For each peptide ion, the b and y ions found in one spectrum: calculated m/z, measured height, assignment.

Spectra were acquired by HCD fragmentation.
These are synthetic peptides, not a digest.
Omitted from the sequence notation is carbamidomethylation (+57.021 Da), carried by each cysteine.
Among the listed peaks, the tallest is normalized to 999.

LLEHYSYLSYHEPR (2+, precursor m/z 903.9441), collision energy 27
272.17|719 (y2)
493.28|250 (b4)
656.34|310 (b5)
701.34|240 (y5)
726.34|639 (y11++)
743.37|160 (b6)
788.37|450 (y6)
790.86|350 (y12++)
901.45|320 (y7)
1019.52|180 (b8)
1064.52|330 (y8)
1151.55|999 (y9)
1314.61|509 (y10)
1535.72|340 (b12)

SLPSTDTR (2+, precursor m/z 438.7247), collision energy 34
175.12|60 (y1)
201.12|110 (b2)
276.17|999 (y2)
338.67|519 (y6++)
391.19|40 (y3)
492.24|230 (y4)
579.27|759 (y5)
676.33|839 (y6)

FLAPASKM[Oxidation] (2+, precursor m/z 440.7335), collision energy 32
166.05|70 (y1)
261.16|919 (b2)
275.14|659 (y5++)
294.15|200 (y2)
310.66|60 (y6++)
332.20|80 (b3)
381.18|290 (y3)
452.22|240 (y4)
549.27|999 (y5)
620.31|659 (y6)
733.39|40 (y7)

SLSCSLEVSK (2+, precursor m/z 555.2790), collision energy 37
147.11|300 (y1)
201.12|999 (b2)
234.14|659 (y2)
288.16|100 (b3)
333.21|579 (y3)
411.70|80 (y7++)
448.19|140 (b4)
455.22|30 (y8++)
462.26|380 (y4)
575.34|220 (y5)
648.30|40 (b6)
662.37|659 (y6)
822.40|250 (y7)
909.43|829 (y8)

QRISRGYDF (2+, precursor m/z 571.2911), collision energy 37
166.09|180 (y1)
281.11|147 (y2)
285.17|82 (b2)
321.20|131 (b5++)
349.71|49 (b6++)
431.24|115 (b7++)
485.28|49 (b4)
488.75|999 (b8++)
507.26|33 (y8++)
657.30|33 (y5)
744.33|147 (y6)
857.42|246 (y7)